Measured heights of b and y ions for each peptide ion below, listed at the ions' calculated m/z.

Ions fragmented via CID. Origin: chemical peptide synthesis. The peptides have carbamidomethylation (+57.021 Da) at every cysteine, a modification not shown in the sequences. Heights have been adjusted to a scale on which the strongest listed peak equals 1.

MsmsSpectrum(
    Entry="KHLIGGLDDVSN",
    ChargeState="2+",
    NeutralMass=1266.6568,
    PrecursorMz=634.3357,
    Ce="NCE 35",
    mz_array=[220.093, 266.161, 319.161, 360.232, 379.245, 434.188, 475.259, 492.329, 524.793, 549.215, 549.351, 568.309, 570.288, 606.372, 662.299, 719.321, 719.456, 776.342, 834.483, 889.426, 949.510, 1002.510, 1048.579, 1135.611, 1139.569],
    intensity_array=[0.23, 0.10, 0.05, 0.01, 0.17, 0.04, 0.22, 0.45, 0.58, 0.14, 0.14, 0.94, 0.04, 0.08, 0.03, 0.26, 0.26, 0.42, 0.21, 0.22, 0.26, 0.12, 1.00, 0.27, 0.03],
    label=["y2", "b2", "y3", "b7²⁺", "b3", "y4", "b9²⁺", "b4", "b10²⁺", "y5", "b5", "b11²⁺", "y11²⁺", "b6", "y6", "y7", "b7", "y8", "b8", "y9", "b9", "y10", "b10", "b11", "y11"]
)

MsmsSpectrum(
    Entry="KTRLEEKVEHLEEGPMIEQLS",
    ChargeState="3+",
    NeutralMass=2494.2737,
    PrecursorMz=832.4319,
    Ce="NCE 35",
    mz_array=[347.193, 379.214, 386.251, 443.261, 476.235, 492.795, 499.335, 557.317, 589.319, 628.378, 682.388, 746.910, 756.356, 757.420, 805.890, 811.431, 817.412, 839.942, 869.938, 874.434, 885.515, 888.468, 953.988, 984.584, 1003.477, 1010.530, 1055.522, 1075.052, 1113.626, 1132.519, 1133.573, 1139.081, 1184.097, 1195.623, 1245.603, 1250.685, 1363.769, 1382.662, 1492.812, 1511.705, 1610.773],
    intensity_array=[0.02, 0.01, 0.01, 0.01, 0.04, 0.02, 0.01, 0.05, 0.02, 0.09, 0.20, 0.13, 0.01, 0.19, 0.07, 0.20, 0.06, 0.03, 0.01, 0.05, 0.01, 0.02, 0.37, 0.02, 0.05, 1.00, 0.02, 0.75, 0.02, 0.05, 0.02, 0.85, 0.06, 0.01, 0.02, 0.01, 0.01, 0.01, 0.01, 0.01, 0.01],
    label=["y3", "b6²⁺", "b3", "b7²⁺", "y4", "b8²⁺", "b4", "b9²⁺", "y5", "b5", "b11²⁺", "b12²⁺", "y13²⁺", "b6", "y14²⁺", "b13²⁺", "y7", "b14²⁺", "y15²⁺", "y8", "b7", "b15²⁺", "b16²⁺", "b8", "y9", "b17²⁺", "y18²⁺", "b18²⁺", "b9", "y10", "y19²⁺", "b19²⁺", "y20²⁺", "b20²⁺", "y11", "b10", "b11", "y12", "b12", "y13", "y14"]
)

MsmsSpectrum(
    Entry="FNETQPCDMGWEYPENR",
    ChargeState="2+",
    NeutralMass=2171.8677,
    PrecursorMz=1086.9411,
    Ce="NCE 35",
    mz_array=[391.161, 418.204, 492.209, 515.257, 620.267, 678.321, 717.320, 777.311, 807.363, 841.340, 877.351, 891.864, 956.385, 992.378, 993.442, 1013.407, 1050.464, 1123.418, 1180.440, 1181.504, 1296.531, 1366.519, 1456.562, 1495.562, 1553.615, 1658.625, 1681.673, 1755.678, 1782.721, 1884.720, 1911.764, 1998.763],
    intensity_array=[0.02, 0.01, 0.02, 0.29, 0.12, 0.22, 0.01, 0.04, 0.13, 0.02, 0.01, 0.03, 0.02, 0.04, 0.06, 0.01, 0.15, 0.04, 0.02, 0.10, 0.04, 0.06, 0.02, 0.11, 1.00, 0.25, 0.04, 0.01, 0.03, 0.01, 0.01, 0.02],
    label=["b3", "y3", "b4", "y4", "b5", "y5", "b6", "y12²⁺", "y6", "y13²⁺", "b7", "y14²⁺", "y15²⁺", "b8", "y7", "y16²⁺", "y8", "b9", "b10", "y9", "y10", "b11", "y11", "b12", "y12", "b13", "y13", "b14", "y14", "b15", "y15", "b16"]
)

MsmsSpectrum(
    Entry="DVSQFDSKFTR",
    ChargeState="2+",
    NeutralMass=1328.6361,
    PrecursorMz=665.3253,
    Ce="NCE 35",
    mz_array=[215.103, 276.167, 302.135, 319.685, 377.198, 423.235, 430.193, 450.732, 454.211, 514.762, 551.330, 558.278, 577.262, 578.269, 607.812, 638.362, 692.289, 753.389, 779.321, 900.457, 907.416, 1028.516, 1054.484, 1115.548, 1155.532],
    intensity_array=[0.06, 0.04, 0.02, 0.02, 0.01, 0.15, 0.02, 0.06, 0.01, 0.08, 0.06, 1.00, 0.04, 0.02, 0.42, 0.28, 0.02, 0.31, 0.01, 0.41, 0.01, 0.07, 0.02, 0.14, 0.02],
    label=["b2", "y2", "b3", "y5²⁺", "y6²⁺", "y3", "b4", "y7²⁺", "b8²⁺", "y8²⁺", "y4", "y9²⁺", "b5", "b10²⁺", "y10²⁺", "y5", "b6", "y6", "b7", "y7", "b8", "y8", "b9", "y9", "b10"]
)

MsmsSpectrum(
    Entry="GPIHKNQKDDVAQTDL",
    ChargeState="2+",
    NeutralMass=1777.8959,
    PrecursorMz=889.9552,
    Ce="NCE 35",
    mz_array=[268.166, 348.177, 405.224, 452.262, 476.235, 509.775, 533.319, 547.272, 567.289, 616.823, 623.799, 646.341, 647.362, 652.341, 687.847, 716.371, 756.376, 761.368, 766.894, 775.421, 812.918, 824.408, 861.444, 876.395, 903.516, 1004.490, 1018.543, 1132.548, 1133.570, 1232.638, 1246.591, 1303.675, 1374.686, 1431.734, 1511.745, 1532.782, 1624.829],
    intensity_array=[0.01, 0.02, 0.06, 0.01, 0.03, 0.01, 0.08, 0.04, 0.01, 0.03, 0.01, 0.04, 0.03, 0.06, 0.01, 0.41, 0.32, 0.03, 0.26, 0.08, 0.03, 1.00, 0.01, 0.01, 0.05, 0.05, 0.13, 0.03, 0.18, 0.26, 0.14, 0.15, 0.07, 0.02, 0.03, 0.01, 0.01],
    label=["b3", "y3", "b4", "b8²⁺", "y4", "b9²⁺", "b5", "y5", "b10²⁺", "b11²⁺", "y11²⁺", "y6", "b6", "b12²⁺", "y12²⁺", "b13²⁺", "y13²⁺", "y7", "b14²⁺", "b7", "y14²⁺", "b15²⁺", "y15²⁺", "y8", "b8", "y9", "b9", "y10", "b10", "b11", "y11", "b12", "y12", "b13", "y13", "b14", "y14"]
)

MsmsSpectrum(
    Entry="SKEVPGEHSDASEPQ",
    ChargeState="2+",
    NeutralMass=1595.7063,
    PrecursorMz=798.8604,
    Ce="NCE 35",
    mz_array=[244.129, 345.177, 364.185, 373.172, 435.683, 444.245, 460.204, 500.204, 531.241, 541.298, 569.262, 577.241, 598.320, 612.778, 626.776, 646.268, 677.299, 691.297, 725.826, 727.362, 733.300, 755.344, 864.421, 870.359, 951.453, 999.401, 1056.423, 1066.480, 1137.517, 1153.476, 1224.549, 1252.544, 1353.592, 1381.587, 1450.645],
    intensity_array=[0.25, 0.05, 0.01, 0.01, 0.01, 0.34, 0.01, 0.01, 0.04, 0.02, 0.01, 0.02, 0.01, 0.01, 0.01, 0.02, 0.06, 0.01, 0.21, 0.14, 0.04, 0.02, 0.11, 0.16, 0.03, 0.01, 0.04, 0.12, 0.10, 1.00, 0.10, 0.07, 0.97, 0.05, 0.01],
    label=["y2", "b3", "b7²⁺", "y3", "y8²⁺", "b4", "y4", "y9²⁺", "y5", "b5", "b11²⁺", "y11²⁺", "b6", "b12²⁺", "y12²⁺", "y6", "b13²⁺", "y13²⁺", "b14²⁺", "b7", "y7", "y14²⁺", "b8", "y8", "b9", "y9", "y10", "b10", "b11", "y11", "b12", "y12", "b13", "y13", "b14"]
)

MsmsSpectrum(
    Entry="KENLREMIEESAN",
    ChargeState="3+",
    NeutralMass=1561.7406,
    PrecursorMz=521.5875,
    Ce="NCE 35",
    mz_array=[204.098, 243.140, 258.145, 291.130, 321.190, 372.188, 420.173, 451.232, 507.774, 549.215, 572.295, 596.287, 636.816, 641.373, 662.299, 680.332, 770.416, 793.340, 901.456, 922.382, 1014.540, 1078.483, 1143.583, 1305.610],
    intensity_array=[0.06, 0.02, 0.01, 0.05, 0.01, 0.01, 0.07, 0.08, 0.28, 0.06, 0.33, 0.02, 0.38, 0.02, 0.04, 1.00, 0.01, 0.01, 0.01, 0.01, 0.01, 0.01, 0.01, 0.01],
    label=["y2", "b4²⁺", "b2", "y3", "b5²⁺", "b3", "y4", "b7²⁺", "b8²⁺", "y5", "b9²⁺", "y10²⁺", "b10²⁺", "b5", "y6", "b11²⁺", "b6", "y7", "b7", "y8", "b8", "y9", "b9", "y11"]
)

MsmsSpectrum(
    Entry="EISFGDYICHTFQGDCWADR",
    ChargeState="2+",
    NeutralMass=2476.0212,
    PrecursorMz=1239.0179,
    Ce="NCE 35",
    mz_array=[361.183, 477.234, 534.256, 547.262, 649.283, 662.287, 696.791, 707.293, 735.822, 776.806, 812.346, 822.320, 828.362, 833.348, 879.341, 914.880, 925.430, 972.394, 1000.904, 1007.400, 1058.930, 1074.439, 1085.461, 1094.449, 1151.962, 1154.468, 1174.497, 1222.520, 1255.516, 1323.567, 1392.575, 1470.636, 1552.606, 1598.694, 1655.716, 1665.690, 1770.743, 1828.753, 1930.773, 1943.780],
    intensity_array=[0.02, 0.01, 0.02, 0.07, 0.04, 0.01, 0.02, 1.00, 0.01, 0.09, 0.04, 0.09, 0.01, 0.06, 0.46, 0.88, 0.06, 0.10, 0.21, 0.33, 0.02, 0.30, 0.06, 0.02, 0.03, 0.69, 0.30, 0.28, 0.61, 0.23, 0.62, 0.13, 0.89, 0.22, 0.09, 0.27, 0.38, 0.17, 0.04, 0.02],
    label=["y3", "b4", "b5", "y4", "b6", "b11²⁺", "y11²⁺", "y5", "b12²⁺", "y12²⁺", "b7", "y6", "b14²⁺", "y13²⁺", "y7", "y14²⁺", "b8", "y15²⁺", "y16²⁺", "y8", "b17²⁺", "y17²⁺", "b9", "b18²⁺", "b19²⁺", "y9", "y19²⁺", "b10", "y10", "b11", "y11", "b12", "y12", "b13", "b14", "y13", "b15", "y14", "b16", "y15"]
)

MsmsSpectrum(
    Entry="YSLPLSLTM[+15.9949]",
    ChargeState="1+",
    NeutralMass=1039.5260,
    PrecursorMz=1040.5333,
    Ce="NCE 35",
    mz_array=[364.187, 380.185, 461.239, 467.217, 574.324, 580.301, 661.356, 677.354, 774.440, 790.438, 875.487, 877.470],
    intensity_array=[0.01, 0.01, 0.01, 0.08, 0.05, 0.01, 0.05, 1.00, 0.10, 0.21, 0.06, 0.01],
    label=["b3", "y3", "b4", "y4", "b5", "y5", "b6", "y6", "b7", "y7", "b8", "y8"]
)

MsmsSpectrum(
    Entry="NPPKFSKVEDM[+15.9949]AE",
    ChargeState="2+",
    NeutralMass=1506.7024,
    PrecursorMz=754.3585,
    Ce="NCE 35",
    mz_array=[212.103, 219.098, 309.156, 336.179, 366.133, 400.227, 419.187, 437.251, 481.160, 514.282, 536.237, 571.796, 584.319, 600.284, 610.202, 645.313, 648.811, 671.351, 680.832, 697.337, 709.271, 799.446, 837.366, 898.515, 924.398, 1027.557, 1071.466, 1142.584, 1199.561, 1289.620, 1296.614, 1360.657, 1393.667],
    intensity_array=[0.01, 0.01, 0.02, 0.01, 0.11, 0.01, 0.01, 0.02, 0.07, 0.01, 0.01, 0.01, 0.05, 0.04, 0.06, 0.11, 0.74, 0.10, 0.23, 1.00, 0.07, 0.05, 0.07, 0.08, 0.17, 0.11, 0.23, 0.16, 0.16, 0.01, 0.26, 0.01, 0.01],
    label=["b2", "y2", "b3", "b6²⁺", "y3", "b7²⁺", "y7²⁺", "b4", "y4", "b9²⁺", "y9²⁺", "b10²⁺", "b5", "y10²⁺", "y5", "b11²⁺", "y11²⁺", "b6", "b12²⁺", "y12²⁺", "y6", "b7", "y7", "b8", "y8", "b9", "y9", "b10", "y10", "b11", "y11", "b12", "y12"]
)

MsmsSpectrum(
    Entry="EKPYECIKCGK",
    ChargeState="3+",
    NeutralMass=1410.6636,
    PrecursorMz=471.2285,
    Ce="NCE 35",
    mz_array=[129.576, 147.113, 178.102, 182.586, 204.134, 246.634, 258.145, 303.176, 324.155, 364.165, 383.191, 404.171, 447.712, 460.713, 492.260, 518.261, 524.760, 529.244, 577.770, 604.776, 605.344, 633.286, 647.304, 765.375, 807.334, 894.417, 920.418, 1048.513, 1057.480],
    intensity_array=[0.02, 0.02, 0.01, 0.01, 0.04, 0.05, 0.05, 0.07, 0.01, 0.23, 0.90, 0.01, 0.33, 0.03, 0.26, 0.01, 0.01, 1.00, 0.31, 0.01, 0.12, 0.82, 0.11, 0.14, 0.01, 0.23, 0.01, 0.01, 0.04],
    label=["b2²⁺", "y1", "b3²⁺", "y3²⁺", "y2", "y4²⁺", "b2", "y5²⁺", "b5²⁺", "y3", "y6²⁺", "b6²⁺", "y7²⁺", "b7²⁺", "y4", "b4", "b8²⁺", "y8²⁺", "y9²⁺", "b9²⁺", "y5", "b10²⁺", "b5", "y6", "b6", "y7", "b7", "b8", "y8"]
)

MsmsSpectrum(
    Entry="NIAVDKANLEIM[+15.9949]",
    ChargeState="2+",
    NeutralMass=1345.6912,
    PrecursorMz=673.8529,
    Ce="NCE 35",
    mz_array=[228.134, 279.137, 299.171, 398.240, 408.180, 470.267, 475.237, 513.267, 521.264, 534.788, 560.289, 591.330, 616.831, 635.307, 641.362, 706.344, 712.399, 826.442, 834.439, 939.526, 949.466, 1048.534, 1068.568, 1119.571, 1181.652],
    intensity_array=[0.23, 0.51, 0.26, 0.16, 0.26, 0.04, 0.01, 0.07, 0.30, 0.17, 0.11, 0.16, 0.05, 0.16, 0.62, 0.11, 0.21, 0.35, 0.09, 0.88, 0.55, 0.37, 1.00, 0.97, 0.85],
    label=["b2", "y2", "b3", "b4", "y3", "b9²⁺", "y8²⁺", "b5", "y4", "b10²⁺", "y10²⁺", "b11²⁺", "y11²⁺", "y5", "b6", "y6", "b7", "b8", "y7", "b9", "y8", "y9", "b10", "y10", "b11"]
)